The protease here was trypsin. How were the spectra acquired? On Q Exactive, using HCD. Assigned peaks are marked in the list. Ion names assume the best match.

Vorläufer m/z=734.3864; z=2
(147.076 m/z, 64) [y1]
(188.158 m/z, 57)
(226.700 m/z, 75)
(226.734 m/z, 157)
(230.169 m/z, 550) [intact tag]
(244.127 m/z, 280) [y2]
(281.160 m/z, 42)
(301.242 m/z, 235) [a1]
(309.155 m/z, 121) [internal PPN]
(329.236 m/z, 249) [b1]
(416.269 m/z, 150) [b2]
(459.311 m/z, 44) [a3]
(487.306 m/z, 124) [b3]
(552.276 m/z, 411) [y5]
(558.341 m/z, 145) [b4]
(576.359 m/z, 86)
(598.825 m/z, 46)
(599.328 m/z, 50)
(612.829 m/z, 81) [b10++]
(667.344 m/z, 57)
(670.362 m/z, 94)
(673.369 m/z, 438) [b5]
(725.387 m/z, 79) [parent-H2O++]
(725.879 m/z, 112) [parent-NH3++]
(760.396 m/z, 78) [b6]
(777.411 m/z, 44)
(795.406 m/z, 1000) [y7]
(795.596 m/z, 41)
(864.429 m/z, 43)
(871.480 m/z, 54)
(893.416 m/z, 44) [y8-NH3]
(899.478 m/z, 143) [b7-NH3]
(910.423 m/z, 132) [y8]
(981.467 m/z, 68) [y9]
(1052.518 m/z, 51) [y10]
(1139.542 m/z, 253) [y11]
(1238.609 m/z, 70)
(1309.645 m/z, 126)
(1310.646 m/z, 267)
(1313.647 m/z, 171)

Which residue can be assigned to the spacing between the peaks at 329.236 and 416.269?
The interval measures 87.033 and matches serine (S), residue mass 87.032.

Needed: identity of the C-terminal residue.
Glutamine (Q)

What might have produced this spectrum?
[TMT6plex]-VSAAN[Deamidated]SRPPNPQ
Confidence: 0.99